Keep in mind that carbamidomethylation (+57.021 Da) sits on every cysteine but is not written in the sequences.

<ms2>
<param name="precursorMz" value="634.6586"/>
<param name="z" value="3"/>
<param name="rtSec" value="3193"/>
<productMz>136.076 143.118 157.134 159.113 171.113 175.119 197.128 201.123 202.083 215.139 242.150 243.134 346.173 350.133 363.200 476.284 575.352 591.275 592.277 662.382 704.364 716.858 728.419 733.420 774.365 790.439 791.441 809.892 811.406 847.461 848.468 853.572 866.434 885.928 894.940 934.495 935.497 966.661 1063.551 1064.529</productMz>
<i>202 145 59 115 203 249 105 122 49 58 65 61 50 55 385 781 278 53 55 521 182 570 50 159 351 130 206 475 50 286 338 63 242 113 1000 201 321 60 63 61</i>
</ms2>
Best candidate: IGLADYALESGGASVISTR plus a sodium ion in place of a proton (+21.982 Da), site not determined [90%]
Measured neutral mass: 1900.954 Da
Fragment assignments:
m/z 894.940: y18++
m/z 476.284: y4
m/z 716.858: y14++
m/z 662.382: y6
m/z 809.892: y16++
m/z 363.200: y3
m/z 774.365: y15++
m/z 847.461: y9
m/z 575.352: y5
m/z 175.119: y1
m/z 866.434: y17++
m/z 171.113: b2
m/z 136.076: Imm-Y
m/z 934.495: y10
m/z 704.364: b7
m/z 733.420: y7
m/z 143.118: a2
m/z 790.439: y8
m/z 201.123: internal-IS
m/z 885.928: y18-H2O++
m/z 242.150: internal-GLA
m/z 350.133: internal-ADY
m/z 346.173: y3-NH3
m/z 202.083: internal-SGG

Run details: The sample was taken from Homo sapiens. Proteins were subjected to digestion with trypsin. Fragmentation: HCD; instrument: Q Exactive HF.